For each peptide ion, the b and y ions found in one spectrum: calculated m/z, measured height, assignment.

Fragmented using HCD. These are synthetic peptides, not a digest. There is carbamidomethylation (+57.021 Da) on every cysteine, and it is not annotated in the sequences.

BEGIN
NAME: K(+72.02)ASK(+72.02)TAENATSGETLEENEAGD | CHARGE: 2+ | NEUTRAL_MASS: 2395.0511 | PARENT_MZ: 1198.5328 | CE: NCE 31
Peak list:
134.0448 (15.0) (y1)
191.0663 (40.7) (y2)
262.1034 (54.8) (y3)
272.1605 (18.8) (b2)
359.1925 (44.6) (b3)
391.1460 (56.9) (y4)
505.1889 (100.0) (y5)
559.3086 (39.8) (b4)
634.2314 (58.0) (y6)
660.3563 (93.5) (b5)
710.3336 (2.1) (b13++)
731.3934 (23.2) (b6)
763.2740 (57.0) (y7)
860.4360 (52.4) (b7)
876.3582 (18.9) (y8)
881.9207 (4.2) (b16++)
974.4789 (77.1) (b8)
977.4058 (51.4) (y9)
1045.5160 (88.3) (b9)
1067.9847 (13.4) (b19++)
1106.4484 (9.5) (y10)
1132.0140 (22.5) (b21++)
1146.5637 (58.0) (b10)
1163.4698 (6.7) (y11)
1250.5020 (2.1) (y12)
1290.6172 (3.4) (b12)
1351.5496 (10.2) (y13)
1419.6598 (32.0) (b13)
1520.7075 (11.8) (b14)
1762.8341 (12.7) (b16)
1837.7570 (14.0) (y18)
END

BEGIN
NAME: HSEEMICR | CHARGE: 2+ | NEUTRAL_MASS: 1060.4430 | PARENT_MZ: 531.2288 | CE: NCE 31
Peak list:
175.1190 (52.7) (y1)
225.0982 (49.2) (b2)
290.1407 (6.3) (y4++)
335.1496 (6.1) (y2)
354.1408 (0.8) (b3)
419.1833 (4.9) (y6++)
448.2337 (6.4) (y3)
483.1834 (3.3) (b4)
579.2742 (9.8) (y4)
614.2239 (6.5) (b5)
708.3168 (18.6) (y5)
727.3079 (3.7) (b6)
837.3593 (45.7) (y6)
887.3386 (1.0) (b7)
924.3914 (100.0) (y7)
END

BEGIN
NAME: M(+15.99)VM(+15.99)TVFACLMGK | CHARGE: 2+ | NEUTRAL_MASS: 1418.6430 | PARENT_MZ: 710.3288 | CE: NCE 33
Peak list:
147.1128 (57.4) (y1)
204.1343 (96.3) (y2)
247.1111 (100.0) (b2)
335.1747 (89.7) (y3)
394.1465 (57.1) (b3)
448.2588 (57.8) (y4)
495.1942 (17.5) (b4)
594.2626 (9.7) (b5)
636.8111 (74.9) (y11++)
END

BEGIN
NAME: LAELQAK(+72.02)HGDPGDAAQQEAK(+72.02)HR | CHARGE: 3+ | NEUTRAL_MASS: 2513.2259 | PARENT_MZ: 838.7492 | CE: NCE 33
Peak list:
175.1190 (49.3) (y1)
185.1284 (57.4) (b2)
312.1779 (34.8) (y2)
314.1711 (53.4) (b3)
427.2551 (10.3) (b4)
484.7491 (5.8) (y7++)
512.2939 (27.3) (y3)
555.3137 (7.2) (b5)
555.7861 (6.1) (y9++)
583.3311 (47.6) (y4)
690.3367 (81.8) (y12++)
702.8413 (19.8) (b13++)
712.3737 (55.4) (y5)
738.3599 (12.6) (b14++)
773.8784 (6.9) (b15++)
776.3610 (11.0) (y14++)
826.4669 (9.7) (b7)
840.4323 (100.0) (y6)
844.8904 (39.5) (y15++)
944.9484 (22.1) (y16++)
963.5258 (11.9) (b8)
968.4908 (62.1) (y7)
980.4670 (28.9) (y17++)
1039.5280 (37.0) (y8)
1044.4963 (10.9) (y18++)
1101.0383 (14.6) (y19++)
1110.5651 (26.2) (y9)
1135.5742 (67.6) (b10)
1165.5596 (15.0) (y20++)
1201.0781 (15.3) (y21++)
1379.6663 (74.3) (y12)
1404.6754 (10.6) (b13)
1475.7125 (10.3) (b14)
1546.7496 (22.2) (b15)
1551.7146 (8.9) (y14)
END

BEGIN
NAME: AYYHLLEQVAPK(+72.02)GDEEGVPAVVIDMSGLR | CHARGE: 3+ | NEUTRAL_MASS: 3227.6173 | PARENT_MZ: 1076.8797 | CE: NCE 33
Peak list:
175.1190 (8.2) (y1)
235.1077 (1.2) (b2)
288.2030 (1.2) (y2)
345.2245 (2.8) (y3)
432.2565 (3.3) (y4)
535.2300 (10.3) (b4)
559.2875 (1.9) (b9++)
563.2970 (15.1) (y5)
579.3210 (2.6) (y11++)
648.3140 (15.5) (b5)
678.3239 (8.3) (y6)
761.3981 (10.2) (b6)
791.4080 (13.4) (y7)
890.4764 (16.2) (y8)
986.9680 (1.2) (b17++)
989.5448 (10.8) (y9)
1018.4993 (16.7) (b8)
1021.0172 (1.2) (y19++)
1056.5358 (1.3) (y20++)
1060.5819 (7.6) (y10)
1117.5676 (15.2) (b9)
1157.6348 (100.0) (y11)
1188.6047 (23.1) (b10)
1256.7031 (3.5) (y12)
1313.7246 (11.5) (y13)
1442.7672 (3.9) (y14)
1485.7737 (2.1) (b12)
1542.7952 (1.6) (b13)
1571.8098 (2.3) (y15)
1743.8582 (4.8) (y17)
END

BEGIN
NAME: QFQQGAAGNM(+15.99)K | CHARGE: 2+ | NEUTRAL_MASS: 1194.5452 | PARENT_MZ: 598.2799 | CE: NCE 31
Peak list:
147.1128 (22.7) (y1)
276.1343 (72.7) (b2)
294.1482 (22.9) (y2)
396.6871 (1.7) (y8++)
404.1928 (28.9) (b3)
408.1911 (6.9) (y3)
465.2126 (62.3) (y4)
536.2497 (67.7) (y5)
589.2729 (61.3) (b5)
607.2868 (7.9) (y6)
664.3083 (100.0) (y7)
792.3669 (22.8) (y8)
902.4115 (0.6) (b9)
920.4254 (19.9) (y9)
1067.4939 (4.9) (y10)
END

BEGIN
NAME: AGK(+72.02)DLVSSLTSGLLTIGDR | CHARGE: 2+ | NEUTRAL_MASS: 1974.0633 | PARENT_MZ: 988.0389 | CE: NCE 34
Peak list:
129.0659 (1.2) (b2)
175.1190 (20.9) (y1)
290.1459 (1.5) (y2)
329.1819 (24.1) (b3)
347.1674 (14.6) (y3)
444.2089 (27.6) (b4)
460.2514 (8.1) (y4)
466.2640 (0.4) (y9++)
557.2930 (12.0) (b5)
561.2991 (13.5) (y5)
573.3299 (0.3) (y11++)
656.3614 (5.6) (b6)
674.3832 (9.3) (y6)
743.3934 (1.3) (b7)
787.4672 (3.3) (y7)
830.4254 (0.7) (b8)
844.4887 (13.2) (y8)
931.5208 (19.1) (y9)
943.5095 (0.3) (b9)
1032.5684 (36.3) (y10)
1044.5571 (0.2) (b10)
1145.6525 (16.7) (y11)
1232.6844 (29.9) (y12)
1301.6947 (8.1) (b13)
1319.7166 (100.0) (y13)
1418.7849 (34.1) (y14)
1531.8690 (9.2) (y15)
1628.9105 (1.1) (b16)
1646.8960 (8.8) (y16)
END

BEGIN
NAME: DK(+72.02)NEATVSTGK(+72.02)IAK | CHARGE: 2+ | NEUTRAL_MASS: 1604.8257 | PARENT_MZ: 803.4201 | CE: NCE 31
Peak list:
147.1128 (19.8) (y1)
218.1499 (24.5) (y2)
316.1503 (100.0) (b2)
331.2340 (15.5) (y3)
430.1932 (41.6) (b3)
531.3501 (2.0) (y4)
559.2358 (44.5) (b4)
588.3715 (28.3) (y5)
630.2729 (12.4) (b5)
689.4192 (20.4) (y6)
731.3206 (9.0) (b6)
776.4512 (98.0) (y7)
830.3890 (2.5) (b7)
875.5197 (41.2) (y8)
976.5673 (60.3) (y9)
1047.6045 (54.0) (y10)
1176.6471 (32.9) (y11)
1290.6899 (28.8) (y12)
END

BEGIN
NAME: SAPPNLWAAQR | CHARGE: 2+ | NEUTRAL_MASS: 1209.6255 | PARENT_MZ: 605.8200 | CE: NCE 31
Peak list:
175.1190 (22.8) (y1)
256.1292 (1.1) (b3)
303.1775 (0.3) (y2)
316.1692 (4.3) (y5++)
353.1819 (0.4) (b4)
374.2146 (3.8) (y3)
445.2518 (6.5) (y4)
478.2591 (15.6) (y8++)
526.7855 (100.0) (y9++)
562.3040 (3.0) (y10++)
580.3090 (2.0) (b6)
631.3311 (8.3) (y5)
744.4152 (4.6) (y6)
766.3882 (0.4) (b7)
858.4581 (4.9) (y7)
955.5108 (19.1) (y8)
1052.5636 (4.0) (y9)
END

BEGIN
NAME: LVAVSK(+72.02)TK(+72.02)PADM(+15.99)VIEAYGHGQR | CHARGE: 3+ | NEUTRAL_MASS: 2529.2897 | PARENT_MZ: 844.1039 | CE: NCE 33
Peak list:
175.1190 (27.0) (y1)
213.1598 (91.0) (b2)
284.1969 (90.9) (b3)
303.1775 (5.4) (y2)
360.1990 (20.8) (y3)
383.2653 (5.1) (b4)
394.6935 (5.8) (y7++)
497.2579 (9.9) (y4)
554.2794 (38.6) (y5)
696.3223 (7.7) (y12++)
717.3427 (40.1) (y6)
731.8408 (4.7) (y13++)
771.4611 (3.9) (b7)
780.3672 (100.0) (y14++)
788.3798 (51.1) (y7)
880.4252 (33.1) (y15++)
917.4224 (79.4) (y8)
930.9491 (13.9) (y16++)
971.5771 (8.1) (b8)
1030.5065 (72.7) (y9)
1031.0071 (4.7) (y17++)
1074.5232 (17.5) (y18++)
1129.5748 (24.8) (y10)
1276.6102 (9.4) (y11)
1391.6372 (13.4) (y12)
1462.6743 (7.2) (y13)
1559.7271 (62.0) (y14)
END